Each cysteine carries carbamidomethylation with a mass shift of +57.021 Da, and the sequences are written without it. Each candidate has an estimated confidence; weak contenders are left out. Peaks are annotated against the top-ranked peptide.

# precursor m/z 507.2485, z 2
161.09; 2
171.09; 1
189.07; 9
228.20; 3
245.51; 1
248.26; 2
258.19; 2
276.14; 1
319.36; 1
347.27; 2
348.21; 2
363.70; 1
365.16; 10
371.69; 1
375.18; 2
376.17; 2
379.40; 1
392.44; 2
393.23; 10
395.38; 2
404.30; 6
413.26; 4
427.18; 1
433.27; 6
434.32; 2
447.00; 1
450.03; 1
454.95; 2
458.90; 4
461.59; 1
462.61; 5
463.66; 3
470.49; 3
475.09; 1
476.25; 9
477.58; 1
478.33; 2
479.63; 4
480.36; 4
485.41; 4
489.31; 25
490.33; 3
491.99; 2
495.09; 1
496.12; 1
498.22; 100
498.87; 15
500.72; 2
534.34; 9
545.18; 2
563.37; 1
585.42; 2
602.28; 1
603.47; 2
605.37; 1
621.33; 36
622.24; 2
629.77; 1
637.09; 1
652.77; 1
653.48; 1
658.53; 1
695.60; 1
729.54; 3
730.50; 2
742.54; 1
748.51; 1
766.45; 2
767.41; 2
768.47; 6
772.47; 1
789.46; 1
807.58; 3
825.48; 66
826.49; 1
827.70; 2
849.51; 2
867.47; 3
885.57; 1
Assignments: 161.09 -> a2; 189.07 -> b2; 228.20 -> b3-H2O; 365.16 -> a4; 393.23 -> b4; 404.30 -> y9-H2O++; 413.26 -> y9++; 433.27 -> y5; 434.32 -> y5 13C; 480.36 -> b5; 498.22 -> parent-H2O++; 534.34 -> y6; 621.33 -> y7; 622.24 -> y7 13C; 768.47 -> y8; 807.58 -> y9-H2O; 825.48 -> y9; 826.49 -> y9 13C; 867.47 -> b10
ID: STGFSTGGATK
ID confidence: very strong, 99%
Formula: C42H68N12O17
Monoisotopic mass: 1012.4825 Da
Backbone bonds with an ion: 6 of 10
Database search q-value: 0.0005
Measured neutral mass: 1012.482 Da
Residues the ladder does not order: S1-T2, G7-T10

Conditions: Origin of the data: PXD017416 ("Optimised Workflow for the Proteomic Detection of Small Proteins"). Source organism: Bacillus subtilis subsp. subtilis str. 168. Sample details: strain: 168 trp+; material: cells; extract: trypsin digest; method: LTQ Orbitrap Elite, CID. Proteolytic enzyme: trypsin. How were the ions fragmented? By CID. Fragment tolerance: 0.5 m/z.